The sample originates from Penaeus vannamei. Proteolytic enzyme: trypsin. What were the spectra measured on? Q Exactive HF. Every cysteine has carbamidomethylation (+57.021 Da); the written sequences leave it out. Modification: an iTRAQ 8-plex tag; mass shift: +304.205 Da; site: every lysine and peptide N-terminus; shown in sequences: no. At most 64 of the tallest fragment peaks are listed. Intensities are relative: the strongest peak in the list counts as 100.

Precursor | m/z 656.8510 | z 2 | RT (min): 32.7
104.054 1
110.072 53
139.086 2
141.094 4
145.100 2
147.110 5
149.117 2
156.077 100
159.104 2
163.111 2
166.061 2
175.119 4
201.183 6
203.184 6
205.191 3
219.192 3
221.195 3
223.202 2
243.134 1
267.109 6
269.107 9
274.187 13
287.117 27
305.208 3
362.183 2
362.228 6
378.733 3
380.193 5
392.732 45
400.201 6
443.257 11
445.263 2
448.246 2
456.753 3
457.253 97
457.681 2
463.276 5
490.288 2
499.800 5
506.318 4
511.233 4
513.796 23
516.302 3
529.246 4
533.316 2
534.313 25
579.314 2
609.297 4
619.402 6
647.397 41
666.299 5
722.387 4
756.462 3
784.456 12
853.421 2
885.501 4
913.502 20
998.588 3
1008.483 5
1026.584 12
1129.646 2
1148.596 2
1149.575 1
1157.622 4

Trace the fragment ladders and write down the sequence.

The precursor has m/z 656.8510 and charge 2+, which gives a neutral mass of 1311.687 Da.

Beginning at water plus a proton (19.018), read the y ions from the C-terminus:
y1 156.077: +137.059 = H
y2 287.117: +131.040 = M
y3 400.201: +113.084 = L/I
y4 529.246: +129.045 = E
y5 666.299: +137.053 = H
Between the last y ion and the whole peptide (MH+): 646.40 = a gap that could be R + W, after taking off the terminal +304.21

Take a proton (1.007) as the start and read the b series from the N-terminus:
b1 362.228: +361.221 = G with the terminal +304.21
b2 463.276: +101.048 = T
b3 534.313: +71.037 = A
b4 647.397: +113.084 = L/I
b5 784.456: +137.059 = H
b6 913.502: +129.046 = E
b7 1026.584: +113.082 = L/I
b8 1157.622: +131.038 = M
Step from the last b ion to MH+ less water: 137.06 = H

The matching sequence is GTAIHELMH, which has a calculated mass of 1311.691 Da. The masses do not tell L from I, so that choice is not read from the ladders.

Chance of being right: 0.99
Peak annotations: y1 = 156.077, b6(2+) = 457.253, immonium H = 110.072, b5(2+) = 392.732, b4 = 647.397, y2 = 287.117, b3 = 534.313, b7(2+) = 513.796, b6 = 913.502, b7 = 1026.584, b5 = 784.456, y2-H2O = 269.107, y3 = 400.201, int. HE = 267.109, a4 = 619.402, b1 = 362.228, b2 = 463.276, y5 = 666.299, int. IHE = 380.193, y4-H2O = 511.233, b8 = 1157.622, y4 = 529.246, a3 = 506.318, a6 = 885.501, a5 = 756.462, a7 = 998.588, b3-H2O = 516.302, int. IHE-H2O = 362.183, b6-H2O(2+) = 448.246, b8(2+) = 579.314, b2-H2O = 445.263, immonium M = 104.054, int. EL = 243.134